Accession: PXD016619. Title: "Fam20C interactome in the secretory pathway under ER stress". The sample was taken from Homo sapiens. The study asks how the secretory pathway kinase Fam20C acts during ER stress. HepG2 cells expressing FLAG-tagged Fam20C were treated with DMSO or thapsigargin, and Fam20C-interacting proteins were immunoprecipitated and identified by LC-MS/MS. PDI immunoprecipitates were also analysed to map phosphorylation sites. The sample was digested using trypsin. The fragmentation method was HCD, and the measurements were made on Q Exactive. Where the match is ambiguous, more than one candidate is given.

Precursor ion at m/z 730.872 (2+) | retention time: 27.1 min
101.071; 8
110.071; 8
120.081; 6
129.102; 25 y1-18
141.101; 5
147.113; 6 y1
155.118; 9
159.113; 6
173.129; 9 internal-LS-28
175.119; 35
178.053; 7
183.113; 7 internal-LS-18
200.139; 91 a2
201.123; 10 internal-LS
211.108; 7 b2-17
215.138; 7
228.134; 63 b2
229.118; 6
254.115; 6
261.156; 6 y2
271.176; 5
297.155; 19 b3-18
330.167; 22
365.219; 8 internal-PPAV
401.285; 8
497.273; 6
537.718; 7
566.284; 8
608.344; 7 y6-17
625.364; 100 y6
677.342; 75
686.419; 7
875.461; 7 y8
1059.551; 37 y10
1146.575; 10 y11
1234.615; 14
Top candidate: NLSSPSSYPPAVNK (secure, 99%)
Modified residues: none; Formula: C64H101N17O22; Matched intensity: 62%; Backbone bonds with an ion: 7 of 13; From protein: Isoform 2 of NADH dehydrogenase [ubiquinone] flavoprotein 3, mitochondrial (NDUFV3, P56181-2); Position in protein: 79-92; Residues the ladder does not order: N1-L2, P5-S6, S7-Y8, P9-V12